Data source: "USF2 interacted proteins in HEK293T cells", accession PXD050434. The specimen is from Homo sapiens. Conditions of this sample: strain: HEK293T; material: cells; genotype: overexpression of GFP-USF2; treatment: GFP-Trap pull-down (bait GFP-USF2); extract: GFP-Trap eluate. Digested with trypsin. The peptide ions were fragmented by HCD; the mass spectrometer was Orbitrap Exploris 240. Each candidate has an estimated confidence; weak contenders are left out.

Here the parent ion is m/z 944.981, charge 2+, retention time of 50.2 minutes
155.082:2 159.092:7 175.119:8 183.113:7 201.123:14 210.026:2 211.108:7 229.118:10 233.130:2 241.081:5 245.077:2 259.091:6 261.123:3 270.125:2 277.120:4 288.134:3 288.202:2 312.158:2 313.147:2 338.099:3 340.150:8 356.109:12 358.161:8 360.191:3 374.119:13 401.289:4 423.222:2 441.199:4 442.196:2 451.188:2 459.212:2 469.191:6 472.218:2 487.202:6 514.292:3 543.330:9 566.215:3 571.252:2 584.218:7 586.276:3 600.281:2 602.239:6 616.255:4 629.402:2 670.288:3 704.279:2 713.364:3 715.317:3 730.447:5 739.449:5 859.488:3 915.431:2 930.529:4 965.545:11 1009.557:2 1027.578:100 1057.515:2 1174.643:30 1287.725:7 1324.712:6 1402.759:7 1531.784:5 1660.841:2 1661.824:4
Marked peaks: 175.119 [y1 +R]; 288.202 [y2 +L]; 401.289 [y3 +L]; 629.402 [y5 +VE]; 730.447 [y6 +T]; 859.488 [y7 +E]; 930.529 [y8 +A]; 1027.578 [y9 +P]; 514.292 [y9²⁺]; 1174.643 [y10 +F]; 1287.725 [y11 +L]; 1402.759 [y12 +D]; 1531.784 [y13 +E]; 1660.841 [y14 +E]; 229.118 [b2 +EV]; 358.161 [b3 +E]; 487.202 [b4 +E]; 602.239 [b5 +D]; 715.317 [b6 +L]; 1009.557 [y9-H2O]; 211.108 [b2-H2O]; 340.150 [b3-H2O]; 469.191 [b4-H2O]; 584.218 [b5-H2O]; 201.123 [a2]; 459.212 [a4]; 241.081 [int EE-H2O]; 245.077 [int ED]; 259.091 [int EE]; 356.109 [int EED-H2O]; 374.119 [int EED]
Candidate: EVEEDLFPAETVELLR (confidence 0.99)
Chemical formula: C84H133N19O30 | Theoretical neutral mass: 1887.9466 Da | Observed mass: 1887.947 Da | Order taken from the database: E1-V2, V12-E13